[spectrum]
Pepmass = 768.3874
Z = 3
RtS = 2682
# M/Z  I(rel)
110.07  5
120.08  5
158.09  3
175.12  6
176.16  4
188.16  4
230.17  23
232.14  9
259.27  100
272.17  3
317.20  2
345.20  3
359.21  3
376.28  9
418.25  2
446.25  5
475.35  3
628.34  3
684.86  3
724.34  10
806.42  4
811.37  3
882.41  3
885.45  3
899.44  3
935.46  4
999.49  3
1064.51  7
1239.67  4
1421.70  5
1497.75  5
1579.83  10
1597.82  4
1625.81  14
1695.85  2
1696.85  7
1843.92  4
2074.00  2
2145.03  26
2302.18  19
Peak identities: 120.08 [Imm-F] | 158.09 [y1-NH3+] | 175.12 [y1+] | 230.17 [tag ion] | 232.14 [y2+] | 317.20 [b1+] | 418.25 [a2+] | 446.25 [b2+] | 684.86 [b8++] | 724.34 [b4+] | 806.42 [y7+] | 811.37 [b5+] | 882.41 [b6+] | 935.46 [y8+] | 1064.51 [y9+] | 1239.67 [b7+] | 1497.75 [b9+] | 1579.83 [y12+] | 1597.82 [a10+] | 1625.81 [b10+] | 1696.85 [b11+] | 1843.92 [b12+]
Sequence: (tmt)-SEYDSAK(tmt)EEQAFVEGR (99%)
Monoisotopic mass: 2302.1483 Da | Explained intensity: 40% | Neutral mass: 2302.140 Da | Stretches of unproven order: Y3-D4, V13-E14

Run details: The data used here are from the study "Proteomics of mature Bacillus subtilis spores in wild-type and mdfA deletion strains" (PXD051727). The sample derives from Bacillus subtilis PY79. Recorded for this sample: strain: PY79; material: mature spores; extract: high pH reversed-phase peptide fraction; fraction: 1. The protein sample was treated with trypsin for digestion. Note that the instrument was Orbitrap Fusion.